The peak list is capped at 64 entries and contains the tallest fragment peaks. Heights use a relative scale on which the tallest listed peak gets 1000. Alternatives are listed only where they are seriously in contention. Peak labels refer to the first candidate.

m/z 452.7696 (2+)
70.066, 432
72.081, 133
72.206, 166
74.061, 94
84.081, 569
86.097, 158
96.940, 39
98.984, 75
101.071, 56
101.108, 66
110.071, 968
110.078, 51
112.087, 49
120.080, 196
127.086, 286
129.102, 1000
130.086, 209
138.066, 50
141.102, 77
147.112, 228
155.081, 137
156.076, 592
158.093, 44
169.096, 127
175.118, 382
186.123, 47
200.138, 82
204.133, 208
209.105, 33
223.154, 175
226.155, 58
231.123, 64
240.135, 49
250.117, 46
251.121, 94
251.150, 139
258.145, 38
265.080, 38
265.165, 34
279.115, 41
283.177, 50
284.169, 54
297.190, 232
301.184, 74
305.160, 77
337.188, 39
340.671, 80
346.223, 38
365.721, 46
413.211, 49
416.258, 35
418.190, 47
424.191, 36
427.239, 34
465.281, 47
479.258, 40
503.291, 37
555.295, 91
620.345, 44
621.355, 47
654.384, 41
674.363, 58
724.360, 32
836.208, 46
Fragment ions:
- 84.08: immonium K-NH3
- 86.10: immonium L/I
- 101.11: immonium K
- 110.07: immonium H
- 129.10: y(1)-H2O
- 130.09: y(1)-NH3
- 147.11: y(1)
- 223.15: a(2)
- 251.15: b(2)
- 258.15: y(2)-H2O
- 346.22: b(3)-H2O
- 413.21: y(3)
- 654.38: y(5)
Interpretation: HLLKHEK (likely, 80%)
Precursor neutral mass: 903.525 Da

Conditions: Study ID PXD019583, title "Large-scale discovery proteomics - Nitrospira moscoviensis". The origin of the sample is Nitrospira moscoviensis. The sample: run type: fraction series; strain: M-1; genome: NZ_CP011801.1; material: cells; medium: NOB mineral salts medium with nitrite; setting: membrane bioreactor, steady state; extract: soluble protein fraction, high pH reversed-phase fractionated; fraction: high pH fraction 3. The proteins had been digested by trypsin. These spectra were measured on Q Exactive.